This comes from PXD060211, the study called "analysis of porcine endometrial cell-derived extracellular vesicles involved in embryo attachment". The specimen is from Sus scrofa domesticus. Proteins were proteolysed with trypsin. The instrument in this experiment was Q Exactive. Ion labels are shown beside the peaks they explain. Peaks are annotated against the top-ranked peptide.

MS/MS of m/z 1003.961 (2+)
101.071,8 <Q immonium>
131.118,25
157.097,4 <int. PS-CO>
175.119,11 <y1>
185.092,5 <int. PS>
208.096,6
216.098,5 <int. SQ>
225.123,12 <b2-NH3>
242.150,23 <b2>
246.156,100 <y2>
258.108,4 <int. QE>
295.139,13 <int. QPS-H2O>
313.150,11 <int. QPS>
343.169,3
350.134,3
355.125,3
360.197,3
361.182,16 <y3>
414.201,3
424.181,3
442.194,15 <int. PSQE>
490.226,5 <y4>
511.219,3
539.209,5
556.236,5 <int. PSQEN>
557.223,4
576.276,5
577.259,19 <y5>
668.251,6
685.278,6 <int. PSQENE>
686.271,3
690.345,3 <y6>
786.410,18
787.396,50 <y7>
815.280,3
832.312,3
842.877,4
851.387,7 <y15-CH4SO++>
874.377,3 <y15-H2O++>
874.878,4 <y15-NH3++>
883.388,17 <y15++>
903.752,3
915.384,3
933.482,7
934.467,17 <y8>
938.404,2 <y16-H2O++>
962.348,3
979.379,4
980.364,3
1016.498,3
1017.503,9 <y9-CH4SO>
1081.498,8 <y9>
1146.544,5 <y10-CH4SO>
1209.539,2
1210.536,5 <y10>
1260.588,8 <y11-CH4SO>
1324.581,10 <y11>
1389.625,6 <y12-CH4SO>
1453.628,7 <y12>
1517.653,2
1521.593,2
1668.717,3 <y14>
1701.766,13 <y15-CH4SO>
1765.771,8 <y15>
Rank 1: LQPSQENEM(ox)FPISEN(deam)AR
Est. probability: 99%
Competing matches: none in contention
PTMs: oxidation on M9 and deamidation on N15; Monoisotopic mass: 2005.9051 Da; Matched intensity: 77%; Precursor neutral mass: 2005.907 Da